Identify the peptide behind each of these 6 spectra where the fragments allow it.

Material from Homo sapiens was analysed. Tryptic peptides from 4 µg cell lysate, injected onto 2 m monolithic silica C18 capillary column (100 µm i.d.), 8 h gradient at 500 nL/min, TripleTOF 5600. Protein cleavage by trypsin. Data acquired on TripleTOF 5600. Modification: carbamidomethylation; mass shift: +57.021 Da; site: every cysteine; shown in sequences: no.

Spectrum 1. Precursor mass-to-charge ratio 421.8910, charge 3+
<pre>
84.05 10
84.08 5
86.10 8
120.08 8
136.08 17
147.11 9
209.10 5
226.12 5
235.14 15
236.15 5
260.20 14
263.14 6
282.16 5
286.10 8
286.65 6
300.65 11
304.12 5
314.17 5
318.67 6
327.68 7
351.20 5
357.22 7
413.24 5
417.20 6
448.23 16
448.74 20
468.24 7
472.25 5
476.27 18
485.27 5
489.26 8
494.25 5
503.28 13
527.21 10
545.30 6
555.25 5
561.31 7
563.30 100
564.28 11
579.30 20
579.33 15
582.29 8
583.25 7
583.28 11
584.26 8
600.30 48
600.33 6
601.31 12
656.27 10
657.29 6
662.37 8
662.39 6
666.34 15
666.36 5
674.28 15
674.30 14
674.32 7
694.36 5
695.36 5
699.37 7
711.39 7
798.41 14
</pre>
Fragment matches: -
Peptide: unassigned
Measured neutral mass: 1262.651 Da

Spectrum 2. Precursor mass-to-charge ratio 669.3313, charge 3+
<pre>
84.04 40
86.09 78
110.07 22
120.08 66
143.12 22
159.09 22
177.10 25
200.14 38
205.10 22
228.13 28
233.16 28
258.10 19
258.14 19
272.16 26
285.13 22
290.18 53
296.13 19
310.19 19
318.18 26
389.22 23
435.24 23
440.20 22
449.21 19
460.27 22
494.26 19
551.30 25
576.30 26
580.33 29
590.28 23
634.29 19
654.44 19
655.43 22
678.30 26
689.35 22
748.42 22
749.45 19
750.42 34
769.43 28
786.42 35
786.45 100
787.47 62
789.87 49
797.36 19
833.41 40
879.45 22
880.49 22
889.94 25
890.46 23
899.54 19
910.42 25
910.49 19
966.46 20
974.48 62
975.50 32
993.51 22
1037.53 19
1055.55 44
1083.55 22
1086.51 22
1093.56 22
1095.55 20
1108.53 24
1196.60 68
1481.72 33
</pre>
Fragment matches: L/I immonium at 86.09, a2 at 200.14, b2 at 228.13, y2-H2O at 258.14, y13++ at 833.41, y14++ at 889.94, y8 at 1083.55, y11 at 1481.72
Peptide: NIISPPWDFREFEVEK (65%)
Measured neutral mass: 2004.972 Da

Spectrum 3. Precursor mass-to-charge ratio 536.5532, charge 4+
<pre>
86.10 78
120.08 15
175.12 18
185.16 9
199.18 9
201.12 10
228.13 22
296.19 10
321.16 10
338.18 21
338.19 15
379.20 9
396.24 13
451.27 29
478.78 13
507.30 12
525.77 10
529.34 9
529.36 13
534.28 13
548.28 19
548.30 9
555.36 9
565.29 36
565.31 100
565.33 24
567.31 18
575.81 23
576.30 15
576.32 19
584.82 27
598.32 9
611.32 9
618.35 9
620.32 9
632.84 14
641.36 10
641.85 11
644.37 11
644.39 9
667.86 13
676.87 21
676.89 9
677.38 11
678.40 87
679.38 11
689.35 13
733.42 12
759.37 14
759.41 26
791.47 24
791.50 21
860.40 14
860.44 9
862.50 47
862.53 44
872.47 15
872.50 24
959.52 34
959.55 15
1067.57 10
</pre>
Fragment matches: -
Peptide: no confident match
Measured neutral mass: 2142.184 Da

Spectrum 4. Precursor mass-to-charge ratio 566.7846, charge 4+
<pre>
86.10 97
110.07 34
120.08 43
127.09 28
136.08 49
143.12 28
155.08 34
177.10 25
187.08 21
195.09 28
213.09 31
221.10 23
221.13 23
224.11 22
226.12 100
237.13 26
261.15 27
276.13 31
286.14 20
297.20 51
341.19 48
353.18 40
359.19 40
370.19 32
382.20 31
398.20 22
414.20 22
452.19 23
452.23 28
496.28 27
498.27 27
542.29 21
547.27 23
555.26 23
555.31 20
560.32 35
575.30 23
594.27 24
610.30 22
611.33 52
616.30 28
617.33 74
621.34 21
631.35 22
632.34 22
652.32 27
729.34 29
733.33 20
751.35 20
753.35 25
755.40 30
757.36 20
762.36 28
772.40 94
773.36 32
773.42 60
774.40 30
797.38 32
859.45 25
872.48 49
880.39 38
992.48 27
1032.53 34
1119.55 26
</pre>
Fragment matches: -
Peptide: no confident match
Measured neutral mass: 2263.109 Da

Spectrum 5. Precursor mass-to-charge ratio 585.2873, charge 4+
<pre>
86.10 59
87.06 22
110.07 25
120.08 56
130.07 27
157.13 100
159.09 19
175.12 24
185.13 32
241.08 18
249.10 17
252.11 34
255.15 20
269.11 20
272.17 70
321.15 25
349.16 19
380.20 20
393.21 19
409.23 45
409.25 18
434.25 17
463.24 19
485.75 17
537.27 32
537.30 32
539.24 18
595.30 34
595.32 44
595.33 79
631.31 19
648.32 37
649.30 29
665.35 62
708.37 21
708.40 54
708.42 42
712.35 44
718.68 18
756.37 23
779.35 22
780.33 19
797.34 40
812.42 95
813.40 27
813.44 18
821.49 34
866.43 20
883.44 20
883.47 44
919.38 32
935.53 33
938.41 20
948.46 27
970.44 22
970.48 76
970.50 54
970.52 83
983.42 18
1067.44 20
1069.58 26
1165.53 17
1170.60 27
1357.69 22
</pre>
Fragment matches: L/I immonium at 86.10, N immonium at 87.06, H immonium at 110.07, F immonium at 120.08, a2 at 157.13, y1 at 175.12, y2-NH3 at 255.15, y2 at 272.17, y3 at 409.23, y8++ at 485.75, y4 at 537.30, y5-NH3 at 648.32, y5 at 665.35, y6 at 812.42, y7-NH3 at 866.43, y7 at 883.44, y8 at 970.48, y10 at 1170.60
Peptide: AIEEGVNHMWTVSAFQQHPR as its M+1 isotope (90%)
Matched intensity: 38%; Backbone bonds with an ion: 9 of 19; Measured neutral mass: 2337.120 Da (M+1 peak)

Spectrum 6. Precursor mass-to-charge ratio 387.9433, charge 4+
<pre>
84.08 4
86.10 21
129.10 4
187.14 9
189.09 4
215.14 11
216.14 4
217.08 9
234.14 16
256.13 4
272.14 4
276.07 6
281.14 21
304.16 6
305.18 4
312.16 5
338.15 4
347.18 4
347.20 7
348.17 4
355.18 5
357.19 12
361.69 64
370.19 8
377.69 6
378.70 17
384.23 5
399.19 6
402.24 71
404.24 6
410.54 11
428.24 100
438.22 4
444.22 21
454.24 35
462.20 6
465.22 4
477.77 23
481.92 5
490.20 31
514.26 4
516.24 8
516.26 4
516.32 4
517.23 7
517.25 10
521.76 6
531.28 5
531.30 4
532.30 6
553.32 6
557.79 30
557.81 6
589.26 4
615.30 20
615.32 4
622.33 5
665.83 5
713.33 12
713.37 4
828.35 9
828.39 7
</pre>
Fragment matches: -
Peptide: no confident match
Measured neutral mass: 1547.744 Da